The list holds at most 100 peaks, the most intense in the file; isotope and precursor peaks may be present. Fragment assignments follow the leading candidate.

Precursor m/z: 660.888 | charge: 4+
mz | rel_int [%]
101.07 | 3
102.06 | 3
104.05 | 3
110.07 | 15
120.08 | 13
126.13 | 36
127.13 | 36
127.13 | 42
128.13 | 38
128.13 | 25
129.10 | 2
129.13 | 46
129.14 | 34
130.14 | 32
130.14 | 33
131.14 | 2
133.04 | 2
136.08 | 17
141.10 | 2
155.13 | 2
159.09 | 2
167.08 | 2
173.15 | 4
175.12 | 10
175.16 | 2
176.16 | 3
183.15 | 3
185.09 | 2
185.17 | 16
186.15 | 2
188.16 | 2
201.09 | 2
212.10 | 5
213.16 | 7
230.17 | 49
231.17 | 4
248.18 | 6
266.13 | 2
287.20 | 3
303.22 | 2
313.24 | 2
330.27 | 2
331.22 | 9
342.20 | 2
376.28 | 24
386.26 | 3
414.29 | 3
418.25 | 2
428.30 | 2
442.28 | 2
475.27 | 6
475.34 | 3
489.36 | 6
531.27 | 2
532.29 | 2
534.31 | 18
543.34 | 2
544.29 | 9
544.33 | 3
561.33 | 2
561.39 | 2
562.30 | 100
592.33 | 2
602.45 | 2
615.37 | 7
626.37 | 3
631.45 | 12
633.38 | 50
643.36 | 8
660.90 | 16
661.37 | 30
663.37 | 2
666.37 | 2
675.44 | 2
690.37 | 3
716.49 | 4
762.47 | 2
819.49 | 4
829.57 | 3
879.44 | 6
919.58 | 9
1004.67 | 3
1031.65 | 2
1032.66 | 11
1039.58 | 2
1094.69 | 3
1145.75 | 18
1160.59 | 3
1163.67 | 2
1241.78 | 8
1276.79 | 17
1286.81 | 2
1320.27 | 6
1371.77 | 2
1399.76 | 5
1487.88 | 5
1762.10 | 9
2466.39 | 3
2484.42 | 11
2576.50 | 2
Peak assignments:
| m/z | ion |
|---|---|
| 230.17 | tag ion |
| 129.13 | reporter ion |
| 127.13 | reporter ion |
| 128.13 | reporter ion |
| 127.13 | reporter ion |
| 126.13 | reporter ion |
| 129.14 | reporter ion |
| 130.14 | reporter ion |
| 130.14 | reporter ion |
| 128.13 | reporter ion |
| 136.08 | Imm-Y |
| 120.08 | Imm-F |
| 631.45 | y3 |
| 175.12 | y1 |
| 1762.10 | y11 |
| 331.22 | b1 |
| 1241.78 | y9 |
| 879.44 | b6 |
| 1399.76 | b8 |
| 231.17 | tag ion 13C |
| 592.33 | b3 |
| 1371.77 | a8 |
| 131.14 | reporter ion |
| 303.22 | a1 |
| 663.37 | b4 |
| 1031.65 | y7 |
Possible identities: {"[TMT6plex]-TFNATDYK[TMT6plex]PIATIDVK[TMT6plex]R": "99%"}
Modified residues: a TMT 6/10/11-plex tag on the N-terminus, a TMT 6/10/11-plex tag on K8 and a TMT 6/10/11-plex tag on K16
Formula: C112[13C]12H201N26[15N]3O33
Share of listed intensity explained: 48%
Source protein: DDB1- and CUL4-associated factor 1 (DCAF1, Q9Y4B6)
Protein's organism: Homo sapiens
Stretches of unproven order: F2-N3, T5-D6, Y7-K8, P9-I10, A11-D14, V15-K16

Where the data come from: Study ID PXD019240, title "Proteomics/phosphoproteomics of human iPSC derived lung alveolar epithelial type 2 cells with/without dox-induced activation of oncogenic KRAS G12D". The sample was prepared from Homo sapiens. Recorded for this sample: strain: iPSC line with NKX2-1 GFP and SFTPC tdTomato reporters; material: iPSC-derived alveolar epithelial type 2 cells; genotype: doxycycline-inducible KRAS G12D in AAVS1; extract: whole proteome; tmt mix: doxycycline vs vehicle. Proteins were proteolysed with trypsin. Source instrument: Q Exactive HF-X. Note that fragments of known charge are reported as if singly charged.